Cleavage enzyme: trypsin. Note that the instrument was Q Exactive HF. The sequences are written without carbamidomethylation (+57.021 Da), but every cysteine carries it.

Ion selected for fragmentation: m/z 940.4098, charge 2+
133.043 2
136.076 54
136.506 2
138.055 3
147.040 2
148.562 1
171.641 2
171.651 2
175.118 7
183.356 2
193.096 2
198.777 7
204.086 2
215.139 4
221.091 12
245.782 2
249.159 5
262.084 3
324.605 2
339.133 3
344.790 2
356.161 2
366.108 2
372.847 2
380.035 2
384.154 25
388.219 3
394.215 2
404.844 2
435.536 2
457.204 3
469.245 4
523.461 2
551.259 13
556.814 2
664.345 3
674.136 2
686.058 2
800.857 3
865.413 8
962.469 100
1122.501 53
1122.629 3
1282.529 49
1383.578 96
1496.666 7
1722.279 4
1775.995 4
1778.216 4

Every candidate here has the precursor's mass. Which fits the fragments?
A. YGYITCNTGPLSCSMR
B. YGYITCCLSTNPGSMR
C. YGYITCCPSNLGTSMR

(C)

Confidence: 99%
Peak labels: 962.469 [y(9)]; 1383.578 [y(12)]; 136.076 [imm. Y]; 1122.501 [y(10)]; 1282.529 [y(11)]; 384.154 [b(3)]; 551.259 [y(5)]; 221.091 [b(2)]; 865.413 [y(8)]; 175.118 [y(1)]; 1496.666 [y(13)]; 215.139 [int IT]; 262.084 [int TC]; 664.345 [y(6)]; 133.043 [imm. C(cam)]; 356.161 [a(3)]; 193.096 [a(2)]